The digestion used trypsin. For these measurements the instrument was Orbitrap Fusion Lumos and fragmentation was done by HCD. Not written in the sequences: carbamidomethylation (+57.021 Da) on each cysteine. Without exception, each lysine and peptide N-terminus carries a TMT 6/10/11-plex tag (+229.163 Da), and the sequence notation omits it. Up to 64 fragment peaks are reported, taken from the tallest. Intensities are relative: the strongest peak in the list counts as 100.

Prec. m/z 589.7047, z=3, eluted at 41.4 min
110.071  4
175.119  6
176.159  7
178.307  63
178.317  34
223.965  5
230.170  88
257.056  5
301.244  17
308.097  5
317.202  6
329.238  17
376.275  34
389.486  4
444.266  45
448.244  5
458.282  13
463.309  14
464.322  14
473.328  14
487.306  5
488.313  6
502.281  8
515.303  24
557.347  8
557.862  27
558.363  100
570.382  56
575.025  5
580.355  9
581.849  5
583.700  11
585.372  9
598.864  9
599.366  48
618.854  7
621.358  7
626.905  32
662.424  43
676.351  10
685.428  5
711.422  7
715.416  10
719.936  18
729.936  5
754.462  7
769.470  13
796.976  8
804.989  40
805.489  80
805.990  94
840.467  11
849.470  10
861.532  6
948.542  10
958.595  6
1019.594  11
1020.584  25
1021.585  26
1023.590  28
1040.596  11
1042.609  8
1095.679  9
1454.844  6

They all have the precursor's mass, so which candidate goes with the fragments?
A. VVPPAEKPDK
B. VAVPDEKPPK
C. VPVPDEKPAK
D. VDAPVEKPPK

D - VDAPVEKPPK.

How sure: 99%
Peak assignments:
* 376.275 = y1
* 473.328 = y2
* 570.382 = y3
* 464.322 = y4^2
* 626.905 = y7^2
* 662.424 = y8^2
* 719.936 = y9^2
* 329.238 = b1
* 444.266 = b2
* 515.303 = b3
* 711.422 = b5
* 840.467 = b6
* 599.366 = b7^2
* 301.244 = a1
* 487.306 = a3
* 583.700 = precursor-18^3
* 230.170 = intact tag